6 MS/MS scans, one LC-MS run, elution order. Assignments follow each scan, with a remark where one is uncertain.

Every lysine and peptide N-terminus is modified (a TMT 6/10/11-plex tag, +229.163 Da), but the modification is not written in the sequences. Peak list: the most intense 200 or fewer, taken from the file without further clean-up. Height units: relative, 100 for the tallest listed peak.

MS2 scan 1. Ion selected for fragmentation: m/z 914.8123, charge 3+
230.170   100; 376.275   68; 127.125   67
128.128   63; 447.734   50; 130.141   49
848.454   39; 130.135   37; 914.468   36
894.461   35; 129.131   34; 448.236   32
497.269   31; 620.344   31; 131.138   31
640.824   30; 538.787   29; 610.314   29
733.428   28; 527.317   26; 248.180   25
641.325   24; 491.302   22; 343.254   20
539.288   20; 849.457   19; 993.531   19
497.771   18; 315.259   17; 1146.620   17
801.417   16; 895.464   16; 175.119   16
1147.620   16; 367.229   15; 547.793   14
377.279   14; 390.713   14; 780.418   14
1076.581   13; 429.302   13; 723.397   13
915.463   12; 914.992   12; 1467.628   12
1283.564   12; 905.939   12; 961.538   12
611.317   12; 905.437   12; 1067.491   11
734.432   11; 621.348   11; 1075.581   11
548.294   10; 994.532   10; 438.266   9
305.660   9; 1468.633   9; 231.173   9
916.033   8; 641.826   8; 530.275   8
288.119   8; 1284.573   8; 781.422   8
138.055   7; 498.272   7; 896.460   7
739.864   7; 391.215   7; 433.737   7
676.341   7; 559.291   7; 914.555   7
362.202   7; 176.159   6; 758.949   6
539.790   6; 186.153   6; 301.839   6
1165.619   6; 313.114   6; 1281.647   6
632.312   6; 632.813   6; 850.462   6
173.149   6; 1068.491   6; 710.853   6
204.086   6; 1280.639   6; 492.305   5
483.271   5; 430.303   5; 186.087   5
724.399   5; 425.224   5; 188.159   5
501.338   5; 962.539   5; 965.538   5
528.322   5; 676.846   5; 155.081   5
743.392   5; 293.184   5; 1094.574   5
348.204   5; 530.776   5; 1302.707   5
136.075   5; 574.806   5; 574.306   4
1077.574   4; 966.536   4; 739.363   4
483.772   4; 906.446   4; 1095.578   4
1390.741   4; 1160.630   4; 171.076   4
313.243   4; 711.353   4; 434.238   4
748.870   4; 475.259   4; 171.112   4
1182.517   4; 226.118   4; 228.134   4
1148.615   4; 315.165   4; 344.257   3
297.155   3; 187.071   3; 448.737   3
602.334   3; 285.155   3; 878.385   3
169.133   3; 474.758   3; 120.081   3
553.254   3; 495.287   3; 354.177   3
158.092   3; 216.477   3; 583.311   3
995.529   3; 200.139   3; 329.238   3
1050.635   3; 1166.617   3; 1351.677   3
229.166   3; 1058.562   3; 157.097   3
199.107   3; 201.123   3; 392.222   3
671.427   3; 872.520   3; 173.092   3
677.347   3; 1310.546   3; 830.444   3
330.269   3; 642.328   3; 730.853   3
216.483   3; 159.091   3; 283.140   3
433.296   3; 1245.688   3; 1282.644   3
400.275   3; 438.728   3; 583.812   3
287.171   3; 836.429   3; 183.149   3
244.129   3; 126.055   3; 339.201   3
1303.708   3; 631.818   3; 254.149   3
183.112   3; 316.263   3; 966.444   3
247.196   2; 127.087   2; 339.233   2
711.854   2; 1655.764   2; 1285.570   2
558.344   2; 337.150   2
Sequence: HAGDLGNVTADASGVANIDIEDK as its M+2 isotope 0.99
Ion assignments: 127.13 -> tag reporter | 128.13 -> tag reporter | 129.13 -> tag reporter | 130.14 -> tag reporter | 130.14 -> tag reporter | 131.14 -> tag reporter | 155.08 -> int(TA-18) | 157.10 -> int(GV) | 158.09 -> int(AN-28) | 171.11 -> int(LG) | 173.09 -> int(TA) | 183.11 -> int(VT-18) | 186.09 -> int(AN) | 187.07 -> int(AD) | 200.14 -> int(NI-28) | 201.12 -> int(VT) | 226.12 -> int(SGV-18) | 228.13 -> int(NI) | 230.17 -> tag ion | 231.17 -> tag ion iso1 | 244.13 -> int(SGV) | 285.16 -> int(LGN) | 288.12 -> int(TAD) | 297.16 -> int(NVT-18) | 305.66 -> b4^2 | 315.17 -> int(NVT) | 339.23 -> a1 | 362.20 -> b5^2 | 367.23 -> b1 | 376.28 -> y1 | 377.28 -> y1 iso1 | 390.71 -> b6^2 | 391.22 -> b6^2 iso1 | 438.27 -> b2 | 438.73 -> b7-18^2 | 447.73 -> b7^2 | 448.24 -> b7^2 iso1 | 448.74 -> b7^2 iso2 | 491.30 -> y2 | 492.31 -> y2 iso1 | 495.29 -> b3 | 497.27 -> b8^2 | 497.77 -> b8^2 iso1 | 498.27 -> b8^2 iso2 | 538.79 -> b9-18^2 | 539.29 -> b9-18^2 iso1 | 539.79 -> b9-18^2 iso2 | 547.79 -> b9^2 | 548.29 -> b9^2 iso1 | 574.31 -> b10-18^2 | 574.81 -> b10-18^2 iso1 | 583.31 -> b10^2 | 583.81 -> b10^2 iso1 | 602.33 -> y3-18 | 610.31 -> b4 | 611.32 -> b4 iso1 | 620.34 -> y3 | 621.35 -> y3 iso1 | 631.82 -> b11-18^2 | 632.31 -> b11-17^2 | 632.81 -> b11-17^2 iso1 | 640.82 -> b11^2 | 641.33 -> b11^2 iso1 | 641.83 -> b11^2 iso2 | 642.33 -> b11^2 iso3 | 676.34 -> b12^2 | 676.85 -> b12^2 iso1 | 677.35 -> b12^2 iso2 | 710.85 -> b13-18^2 | 711.35 -> b13-18^2 iso1 | 711.85 -> b13-18^2 iso2 | 723.40 -> b5 | 724.40 -> b5 iso1 | 733.43 -> y4 | 734.43 -> y4 iso1 | 739.36 -> b14-18^2 | 739.86 -> b14-18^2 iso1 | 780.42 -> b6 | 781.42 -> b6 iso1 | 830.44 -> y5-18 | 848.45 -> y5 | 849.46 -> y5 iso1 | 850.46 -> y5 iso2 | 894.46 -> b7 | 895.46 -> b7 iso1 | 896.46 -> b7 iso2 | 961.54 -> y6 | 962.54 -> y6 iso1 | 965.54 -> a8 | 966.54 -> a8 iso1 | 993.53 -> b8 | 994.53 -> b8 iso1 | 995.53 -> b8 iso2 | 1058.56 -> y7-17 | 1075.58 -> y7 | 1076.58 -> y7 iso1 | 1094.57 -> b9 | 1095.58 -> b9 iso1 | 1146.62 -> y8 | 1147.62 -> y8 iso1 | 1148.62 -> y8 iso2 | 1165.62 -> b10 | 1166.62 -> b10 iso1 | 1245.69 -> y9 | 1280.64 -> b11 | 1281.65 -> b11 iso1 | 1282.64 -> b11 iso2 | 1302.71 -> y10 | 1303.71 -> y10 iso1 | 1351.68 -> b12

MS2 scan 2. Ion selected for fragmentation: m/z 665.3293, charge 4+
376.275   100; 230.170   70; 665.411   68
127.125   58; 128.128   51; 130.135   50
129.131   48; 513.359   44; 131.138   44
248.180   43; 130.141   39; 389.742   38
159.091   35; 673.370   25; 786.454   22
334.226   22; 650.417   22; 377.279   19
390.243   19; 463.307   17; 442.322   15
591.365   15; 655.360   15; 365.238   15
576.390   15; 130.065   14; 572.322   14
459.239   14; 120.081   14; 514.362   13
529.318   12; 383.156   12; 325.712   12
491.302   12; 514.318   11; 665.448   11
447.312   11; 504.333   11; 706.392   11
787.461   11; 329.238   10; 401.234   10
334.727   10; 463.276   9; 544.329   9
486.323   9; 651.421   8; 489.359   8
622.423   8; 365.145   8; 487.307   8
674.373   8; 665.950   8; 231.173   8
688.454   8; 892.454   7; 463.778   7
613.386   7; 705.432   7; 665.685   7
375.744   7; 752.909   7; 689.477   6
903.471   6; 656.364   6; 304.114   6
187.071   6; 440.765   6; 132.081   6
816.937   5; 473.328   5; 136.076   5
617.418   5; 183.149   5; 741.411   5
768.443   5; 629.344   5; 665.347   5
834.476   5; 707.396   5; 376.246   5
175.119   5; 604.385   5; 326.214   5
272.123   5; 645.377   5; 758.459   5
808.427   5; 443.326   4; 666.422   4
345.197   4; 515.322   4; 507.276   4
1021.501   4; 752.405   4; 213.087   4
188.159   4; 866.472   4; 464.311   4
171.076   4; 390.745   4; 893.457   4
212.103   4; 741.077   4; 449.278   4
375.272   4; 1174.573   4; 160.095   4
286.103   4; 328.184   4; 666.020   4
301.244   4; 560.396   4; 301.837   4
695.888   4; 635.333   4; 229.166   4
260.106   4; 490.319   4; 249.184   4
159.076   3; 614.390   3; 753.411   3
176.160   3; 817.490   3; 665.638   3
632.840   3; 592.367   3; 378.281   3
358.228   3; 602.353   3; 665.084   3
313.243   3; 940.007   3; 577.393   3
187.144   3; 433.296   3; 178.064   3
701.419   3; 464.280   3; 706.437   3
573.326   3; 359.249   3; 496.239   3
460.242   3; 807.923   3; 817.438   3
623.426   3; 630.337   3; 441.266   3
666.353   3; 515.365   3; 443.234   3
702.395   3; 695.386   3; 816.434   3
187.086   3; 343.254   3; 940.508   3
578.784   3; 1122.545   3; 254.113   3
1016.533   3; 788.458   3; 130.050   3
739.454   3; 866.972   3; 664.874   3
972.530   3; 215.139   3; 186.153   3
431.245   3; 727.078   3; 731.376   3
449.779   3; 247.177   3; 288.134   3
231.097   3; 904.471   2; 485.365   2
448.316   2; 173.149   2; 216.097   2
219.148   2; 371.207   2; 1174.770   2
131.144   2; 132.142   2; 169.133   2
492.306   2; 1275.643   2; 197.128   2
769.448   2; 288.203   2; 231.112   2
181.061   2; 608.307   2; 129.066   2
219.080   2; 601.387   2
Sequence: DNLTLWTSDMQTEGEDSQK as its M+2 isotope 0.99
Ion assignments: 127.13 -> tag reporter | 128.13 -> tag reporter | 129.13 -> tag reporter | 130.14 -> tag reporter | 130.14 -> tag reporter | 131.14 -> tag reporter | 131.14 -> tag reporter | 132.14 -> tag reporter iso1 | 159.09 -> imm W | 160.10 -> imm W iso1 | 230.17 -> tag ion | 231.17 -> tag ion iso1 | 286.10 -> int(TSD-18) | 304.11 -> int(TSD) | 345.20 -> b1 | 359.25 -> y1-17 | 376.28 -> y1 | 377.28 -> y1 iso1 | 378.28 -> y1 iso2 | 431.25 -> a2 | 459.24 -> b2 | 460.24 -> b2 iso1 | 486.32 -> y2-18 | 487.31 -> y2-17 | 504.33 -> y2 | 544.33 -> a3 | 572.32 -> b3 | 573.33 -> b3 iso1 | 591.37 -> y3 | 592.37 -> y3 iso1 | 645.38 -> a4 | 655.36 -> b4-18 | 656.36 -> b4-18 iso1 | 673.37 -> b4 | 674.37 -> b4 iso1 | 706.39 -> y4 | 707.40 -> y4 iso1 | 758.46 -> a5 | 768.44 -> b5-18 | 769.45 -> b5-18 iso1 | 786.45 -> b5 | 787.46 -> b5 iso1 | 788.46 -> b5 iso2 | 892.45 -> y6 | 893.46 -> y6 iso1 | 972.53 -> b6 | 1021.50 -> y7 | 1122.55 -> y8 | 1275.64 -> b9

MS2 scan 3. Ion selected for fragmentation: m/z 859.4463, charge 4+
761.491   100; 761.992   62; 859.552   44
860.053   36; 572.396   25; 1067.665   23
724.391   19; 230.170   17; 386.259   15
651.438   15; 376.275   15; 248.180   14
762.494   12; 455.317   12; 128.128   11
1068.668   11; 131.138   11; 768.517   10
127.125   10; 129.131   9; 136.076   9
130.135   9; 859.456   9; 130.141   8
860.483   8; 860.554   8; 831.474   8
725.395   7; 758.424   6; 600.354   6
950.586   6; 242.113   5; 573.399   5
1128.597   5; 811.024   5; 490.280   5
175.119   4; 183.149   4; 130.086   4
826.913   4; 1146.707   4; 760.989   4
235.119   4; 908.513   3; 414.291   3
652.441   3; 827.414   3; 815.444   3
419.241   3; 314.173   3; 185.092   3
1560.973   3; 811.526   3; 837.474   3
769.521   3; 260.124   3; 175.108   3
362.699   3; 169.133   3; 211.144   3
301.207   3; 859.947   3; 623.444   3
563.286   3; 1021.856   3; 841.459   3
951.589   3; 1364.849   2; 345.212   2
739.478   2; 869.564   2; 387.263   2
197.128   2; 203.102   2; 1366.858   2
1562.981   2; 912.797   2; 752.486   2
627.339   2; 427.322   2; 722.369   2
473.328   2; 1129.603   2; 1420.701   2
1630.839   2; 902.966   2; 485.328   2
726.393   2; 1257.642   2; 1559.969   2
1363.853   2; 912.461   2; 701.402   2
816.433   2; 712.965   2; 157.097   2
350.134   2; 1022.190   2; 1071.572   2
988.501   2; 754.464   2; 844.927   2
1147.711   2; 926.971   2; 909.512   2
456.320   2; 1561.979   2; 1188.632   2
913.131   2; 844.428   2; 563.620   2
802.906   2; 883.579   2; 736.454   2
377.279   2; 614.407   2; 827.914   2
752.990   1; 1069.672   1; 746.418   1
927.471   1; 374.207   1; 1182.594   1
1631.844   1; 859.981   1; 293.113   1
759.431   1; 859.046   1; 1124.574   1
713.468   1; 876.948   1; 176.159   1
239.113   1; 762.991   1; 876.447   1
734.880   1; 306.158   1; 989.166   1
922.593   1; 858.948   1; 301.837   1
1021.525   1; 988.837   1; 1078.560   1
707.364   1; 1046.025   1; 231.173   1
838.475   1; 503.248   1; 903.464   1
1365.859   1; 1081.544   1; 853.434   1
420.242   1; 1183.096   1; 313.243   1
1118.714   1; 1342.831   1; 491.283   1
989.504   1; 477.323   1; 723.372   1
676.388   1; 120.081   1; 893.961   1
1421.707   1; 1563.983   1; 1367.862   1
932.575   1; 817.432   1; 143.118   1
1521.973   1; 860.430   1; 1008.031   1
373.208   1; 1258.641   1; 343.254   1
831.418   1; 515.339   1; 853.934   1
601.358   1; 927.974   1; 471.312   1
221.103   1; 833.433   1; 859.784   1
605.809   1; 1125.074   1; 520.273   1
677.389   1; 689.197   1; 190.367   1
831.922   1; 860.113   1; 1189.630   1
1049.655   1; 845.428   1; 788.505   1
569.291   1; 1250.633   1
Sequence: no confident match

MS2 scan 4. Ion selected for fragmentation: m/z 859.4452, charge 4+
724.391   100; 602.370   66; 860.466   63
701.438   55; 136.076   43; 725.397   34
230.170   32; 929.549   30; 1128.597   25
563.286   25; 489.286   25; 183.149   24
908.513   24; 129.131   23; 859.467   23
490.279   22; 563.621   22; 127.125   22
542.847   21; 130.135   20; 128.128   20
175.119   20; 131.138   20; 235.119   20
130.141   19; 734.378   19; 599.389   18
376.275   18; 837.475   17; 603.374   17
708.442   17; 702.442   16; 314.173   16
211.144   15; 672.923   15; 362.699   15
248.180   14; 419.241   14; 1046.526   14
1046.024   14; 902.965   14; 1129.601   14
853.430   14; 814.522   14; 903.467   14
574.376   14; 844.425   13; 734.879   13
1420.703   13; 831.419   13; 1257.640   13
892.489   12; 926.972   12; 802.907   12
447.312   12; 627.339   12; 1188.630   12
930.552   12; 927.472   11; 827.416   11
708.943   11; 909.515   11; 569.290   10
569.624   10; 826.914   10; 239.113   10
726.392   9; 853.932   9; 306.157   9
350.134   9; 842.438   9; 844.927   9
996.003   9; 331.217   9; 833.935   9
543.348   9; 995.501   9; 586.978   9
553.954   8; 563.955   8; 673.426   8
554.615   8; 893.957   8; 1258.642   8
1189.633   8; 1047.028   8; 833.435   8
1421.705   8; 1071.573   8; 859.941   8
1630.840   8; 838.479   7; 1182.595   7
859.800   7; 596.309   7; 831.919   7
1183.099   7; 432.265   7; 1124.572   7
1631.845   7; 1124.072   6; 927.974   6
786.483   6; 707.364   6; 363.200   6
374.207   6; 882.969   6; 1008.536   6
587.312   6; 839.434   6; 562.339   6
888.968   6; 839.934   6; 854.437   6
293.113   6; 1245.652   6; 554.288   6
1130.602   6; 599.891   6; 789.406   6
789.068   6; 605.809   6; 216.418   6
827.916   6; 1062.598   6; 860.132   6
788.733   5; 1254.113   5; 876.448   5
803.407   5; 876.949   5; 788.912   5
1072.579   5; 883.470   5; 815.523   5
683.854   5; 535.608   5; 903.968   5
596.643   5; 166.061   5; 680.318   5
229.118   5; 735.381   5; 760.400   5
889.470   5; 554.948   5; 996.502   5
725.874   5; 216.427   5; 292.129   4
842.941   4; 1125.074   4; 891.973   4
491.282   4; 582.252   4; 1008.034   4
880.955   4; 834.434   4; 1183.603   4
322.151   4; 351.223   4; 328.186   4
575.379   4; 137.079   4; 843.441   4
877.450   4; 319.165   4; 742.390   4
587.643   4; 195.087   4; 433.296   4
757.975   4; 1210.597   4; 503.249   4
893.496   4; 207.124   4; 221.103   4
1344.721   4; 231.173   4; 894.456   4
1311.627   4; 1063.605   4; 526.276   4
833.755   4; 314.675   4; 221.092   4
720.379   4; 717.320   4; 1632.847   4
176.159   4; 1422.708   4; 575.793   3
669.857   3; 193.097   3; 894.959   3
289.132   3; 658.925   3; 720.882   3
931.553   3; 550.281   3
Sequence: unidentified

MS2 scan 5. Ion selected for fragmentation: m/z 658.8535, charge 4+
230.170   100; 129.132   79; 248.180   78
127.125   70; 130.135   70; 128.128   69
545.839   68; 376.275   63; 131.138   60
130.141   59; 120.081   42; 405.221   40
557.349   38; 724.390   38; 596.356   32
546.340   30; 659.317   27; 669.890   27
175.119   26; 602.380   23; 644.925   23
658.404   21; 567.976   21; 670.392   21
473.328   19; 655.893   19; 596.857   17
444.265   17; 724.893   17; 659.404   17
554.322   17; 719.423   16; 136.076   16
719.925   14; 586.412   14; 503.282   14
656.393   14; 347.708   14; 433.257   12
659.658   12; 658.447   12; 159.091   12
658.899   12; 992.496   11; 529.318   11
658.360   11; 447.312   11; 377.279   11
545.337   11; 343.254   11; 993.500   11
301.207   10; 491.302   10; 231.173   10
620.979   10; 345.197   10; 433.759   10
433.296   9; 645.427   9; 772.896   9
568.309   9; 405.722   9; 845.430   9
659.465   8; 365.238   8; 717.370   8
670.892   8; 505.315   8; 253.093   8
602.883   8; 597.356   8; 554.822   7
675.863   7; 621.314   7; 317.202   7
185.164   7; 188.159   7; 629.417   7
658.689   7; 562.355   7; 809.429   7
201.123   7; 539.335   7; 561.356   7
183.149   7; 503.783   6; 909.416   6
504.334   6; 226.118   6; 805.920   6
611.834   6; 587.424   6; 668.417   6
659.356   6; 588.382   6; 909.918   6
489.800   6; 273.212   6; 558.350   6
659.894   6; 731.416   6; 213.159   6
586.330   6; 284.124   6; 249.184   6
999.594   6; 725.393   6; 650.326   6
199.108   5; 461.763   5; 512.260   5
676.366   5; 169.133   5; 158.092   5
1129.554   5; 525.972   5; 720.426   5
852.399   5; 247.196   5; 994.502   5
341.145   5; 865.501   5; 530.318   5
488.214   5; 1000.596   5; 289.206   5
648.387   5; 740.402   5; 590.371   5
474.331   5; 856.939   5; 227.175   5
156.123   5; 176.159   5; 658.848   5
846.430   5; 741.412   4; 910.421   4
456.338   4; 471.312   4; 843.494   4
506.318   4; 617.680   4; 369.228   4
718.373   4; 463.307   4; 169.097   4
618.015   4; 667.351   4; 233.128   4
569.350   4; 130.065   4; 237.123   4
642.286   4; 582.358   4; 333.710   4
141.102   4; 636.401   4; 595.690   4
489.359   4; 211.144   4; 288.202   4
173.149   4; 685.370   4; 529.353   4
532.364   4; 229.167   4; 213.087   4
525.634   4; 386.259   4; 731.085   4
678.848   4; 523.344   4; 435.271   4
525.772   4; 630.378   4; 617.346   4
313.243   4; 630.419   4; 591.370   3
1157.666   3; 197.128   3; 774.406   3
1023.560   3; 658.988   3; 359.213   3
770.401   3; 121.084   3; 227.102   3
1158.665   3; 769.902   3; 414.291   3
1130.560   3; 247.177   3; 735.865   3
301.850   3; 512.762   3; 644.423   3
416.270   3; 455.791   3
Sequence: APVRPDIVNFVHFQMLM[Oxidation]NTR as its M+2 isotope 0.90 / APVRPDIVNFVHFQM[Oxidation]LMNTR as its M+2 isotope 0.10
These differ only in where the modification sits.
Ion assignments for the first candidate: 120.08 -> imm F | 121.08 -> imm F iso1 | 127.13 -> tag reporter | 128.13 -> tag reporter | 129.13 -> tag reporter | 130.14 -> tag reporter | 130.14 -> tag reporter | 131.14 -> tag reporter | 158.09 -> y1-17 | 175.12 -> y1 | 230.17 -> tag ion | 231.17 -> tag ion iso1 | 273.21 -> a1 | 301.21 -> b1 | 433.26 -> b6^2 | 433.76 -> b6^2 iso1 | 489.80 -> b7^2 | 525.63 -> b12^3 | 525.97 -> b12^3 iso1 | 539.34 -> b8^2 | 586.33 -> y5-64 | 596.36 -> b9^2 | 596.86 -> b9^2 iso1 | 597.36 -> b9^2 iso2 | 617.35 -> b14^3 | 617.68 -> b14^3 iso1 | 618.02 -> b14^3 iso2 | 636.40 -> b4-17 | 650.33 -> y5 | 669.89 -> b10^2 | 670.39 -> b10^2 iso1 | 670.89 -> b10^2 iso2 | 717.37 -> y6-64 | 718.37 -> y6-64 iso1 | 719.42 -> b11^2 | 719.93 -> b11^2 iso1 | 720.43 -> b11^2 iso2 | 845.43 -> y7-64 | 846.43 -> y7-64 iso1 | 865.50 -> b6 | 992.50 -> y8-64 | 993.50 -> y8-64 iso1 | 994.50 -> y8-64 iso2 | 1129.55 -> y9-64 | 1130.56 -> y9-64 iso1

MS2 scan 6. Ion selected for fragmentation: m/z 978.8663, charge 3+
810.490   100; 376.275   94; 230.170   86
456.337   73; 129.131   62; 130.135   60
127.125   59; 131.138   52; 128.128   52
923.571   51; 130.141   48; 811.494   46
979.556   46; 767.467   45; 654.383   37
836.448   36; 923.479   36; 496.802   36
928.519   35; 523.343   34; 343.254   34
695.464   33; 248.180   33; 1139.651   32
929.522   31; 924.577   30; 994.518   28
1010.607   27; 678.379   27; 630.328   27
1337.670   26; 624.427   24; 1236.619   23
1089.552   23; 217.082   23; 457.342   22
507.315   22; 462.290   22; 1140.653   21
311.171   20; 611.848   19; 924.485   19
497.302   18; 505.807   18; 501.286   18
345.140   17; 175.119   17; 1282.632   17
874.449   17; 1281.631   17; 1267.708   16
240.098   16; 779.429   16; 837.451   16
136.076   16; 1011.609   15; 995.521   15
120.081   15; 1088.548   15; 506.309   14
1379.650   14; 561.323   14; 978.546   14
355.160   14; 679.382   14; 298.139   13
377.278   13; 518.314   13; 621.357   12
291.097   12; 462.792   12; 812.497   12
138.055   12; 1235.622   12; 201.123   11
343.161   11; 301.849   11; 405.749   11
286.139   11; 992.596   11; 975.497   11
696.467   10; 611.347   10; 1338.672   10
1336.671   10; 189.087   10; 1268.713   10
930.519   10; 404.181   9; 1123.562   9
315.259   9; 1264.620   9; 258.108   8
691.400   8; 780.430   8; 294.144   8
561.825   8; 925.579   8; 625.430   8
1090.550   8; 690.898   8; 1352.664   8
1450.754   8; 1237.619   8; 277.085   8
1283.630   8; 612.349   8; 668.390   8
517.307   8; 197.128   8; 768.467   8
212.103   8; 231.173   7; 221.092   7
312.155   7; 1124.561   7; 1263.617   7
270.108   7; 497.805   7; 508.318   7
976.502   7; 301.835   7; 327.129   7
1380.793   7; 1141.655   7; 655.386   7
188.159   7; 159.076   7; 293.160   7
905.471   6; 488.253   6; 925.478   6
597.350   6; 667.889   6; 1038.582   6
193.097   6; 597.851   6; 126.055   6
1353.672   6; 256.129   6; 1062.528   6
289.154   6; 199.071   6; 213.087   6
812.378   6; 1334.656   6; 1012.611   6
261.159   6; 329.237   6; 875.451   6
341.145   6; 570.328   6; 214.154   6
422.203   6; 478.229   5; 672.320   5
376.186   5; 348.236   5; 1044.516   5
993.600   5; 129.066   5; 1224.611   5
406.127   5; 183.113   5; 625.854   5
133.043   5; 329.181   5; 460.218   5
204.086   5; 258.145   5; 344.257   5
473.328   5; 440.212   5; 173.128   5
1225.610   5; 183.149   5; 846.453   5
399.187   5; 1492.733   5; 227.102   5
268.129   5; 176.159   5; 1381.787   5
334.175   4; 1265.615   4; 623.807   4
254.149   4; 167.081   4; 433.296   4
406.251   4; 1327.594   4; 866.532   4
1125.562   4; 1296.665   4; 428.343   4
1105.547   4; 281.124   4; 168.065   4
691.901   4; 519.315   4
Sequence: IIPAADLSEQISLAGTEASGTGNMK as its M+2 isotope 0.99
Ion assignments: 127.13 -> tag reporter | 128.13 -> tag reporter | 129.07 -> int(AG) | 129.13 -> tag reporter | 130.14 -> tag reporter | 130.14 -> tag reporter | 131.14 -> tag reporter | 159.08 -> int(GT) | 173.13 -> int(LS-28) | 183.11 -> int(LS-18) | 189.09 -> int(SE-28) | 199.07 -> int(SE-18) | 201.12 -> int(LS) | 217.08 -> int(SE) | 230.17 -> tag ion | 231.17 -> tag ion iso1 | 240.10 -> int(EQ-18) | 258.11 -> int(EQ) | 311.17 -> int(QIS-18) | 315.26 -> a1 | 327.13 -> int(SEQ-18) | 329.18 -> int(QIS) | 343.25 -> b1 | 344.26 -> b1 iso1 | 345.14 -> int(SEQ) | 355.16 -> int(PAAD) | 376.28 -> y1 | 377.28 -> y1 iso1 | 428.34 -> a2 | 456.34 -> b2 | 457.34 -> b2 iso1 | 507.32 -> y2 | 508.32 -> y2 iso1 | 621.36 -> y3 | 624.43 -> b4 | 625.43 -> b4 iso1 | 678.38 -> y4 | 679.38 -> y4 iso1 | 695.46 -> b5 | 696.47 -> b5 iso1 | 779.43 -> y5 | 780.43 -> y5 iso1 | 810.49 -> b6 | 811.49 -> b6 iso1 | 812.50 -> b6 iso2 | 836.45 -> y6 | 837.45 -> y6 iso1 | 905.47 -> y7-18 | 923.48 -> y7 | 923.57 -> b7 | 924.49 -> y7 iso1 | 924.58 -> b7 iso1 | 925.58 -> b7 iso2 | 992.60 -> b8-18 | 993.60 -> b8-18 iso1 | 994.52 -> y8 | 995.52 -> y8 iso1 | 1010.61 -> b8 | 1011.61 -> b8 iso1 | 1012.61 -> b8 iso2 | 1105.55 -> y9-18 | 1123.56 -> y9 | 1124.56 -> y9 iso1 | 1125.56 -> y9 iso2 | 1139.65 -> b9 | 1140.65 -> b9 iso1 | 1141.66 -> b9 iso2 | 1224.61 -> y10 | 1225.61 -> y10 iso1 | 1263.62 -> y11-18 | 1264.62 -> y11-18 iso1 | 1265.62 -> y11-18 iso2 | 1267.71 -> b10 | 1268.71 -> b10 iso1 | 1281.63 -> y11 | 1282.63 -> y11 iso1 | 1283.63 -> y11 iso2 | 1334.66 -> y12-18 | 1352.66 -> y12 | 1353.67 -> y12 iso1 | 1380.79 -> b11 | 1381.79 -> b11 iso1

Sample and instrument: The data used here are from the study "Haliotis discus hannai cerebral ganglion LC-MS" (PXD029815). Sampled organism(s): Haliotis discus hannai. The study asks why abalone movement behaviour differs between day and night. Cerebral ganglia of Haliotis discus hannai were collected at midnight (group D) and noon (group L) and compared by TMT quantitative proteomics; the labelled peptide mix was fractionated into 10 fractions, each run once. The sample: run type: fraction series; material: cerebral ganglion; time of day: 00:00 (group D) and 12:00 (group L) mixed in TMT set. Proteins were cut into peptides with trypsin. Setup: LTQ FT, HCD.